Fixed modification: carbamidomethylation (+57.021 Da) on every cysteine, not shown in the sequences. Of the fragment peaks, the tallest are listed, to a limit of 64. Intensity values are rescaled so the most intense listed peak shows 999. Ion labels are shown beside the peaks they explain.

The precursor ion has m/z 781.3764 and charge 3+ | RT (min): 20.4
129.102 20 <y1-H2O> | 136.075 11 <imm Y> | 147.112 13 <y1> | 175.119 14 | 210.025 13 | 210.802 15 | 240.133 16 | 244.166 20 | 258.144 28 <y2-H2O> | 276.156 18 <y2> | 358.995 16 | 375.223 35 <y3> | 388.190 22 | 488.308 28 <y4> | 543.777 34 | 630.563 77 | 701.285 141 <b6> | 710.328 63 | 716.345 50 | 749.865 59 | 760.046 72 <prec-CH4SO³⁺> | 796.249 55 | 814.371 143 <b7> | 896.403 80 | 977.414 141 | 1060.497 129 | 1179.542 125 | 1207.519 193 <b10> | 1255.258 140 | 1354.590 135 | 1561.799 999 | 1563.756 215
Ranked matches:
1. [Formyl]-TREGNDLYTEM[Oxidation]KESGVIVEK, outside chance, 35%

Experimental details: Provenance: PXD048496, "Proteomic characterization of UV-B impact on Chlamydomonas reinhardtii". The origin of the sample is Chlamydomonas reinhardtii. Sample conditions: material: cells, membrane-enriched pellet; treatment: UV-B; time: 16 h; medium: High Salt Medium. The protein sample was treated with trypsin for digestion. Mass spectrometer: Q Exactive HF.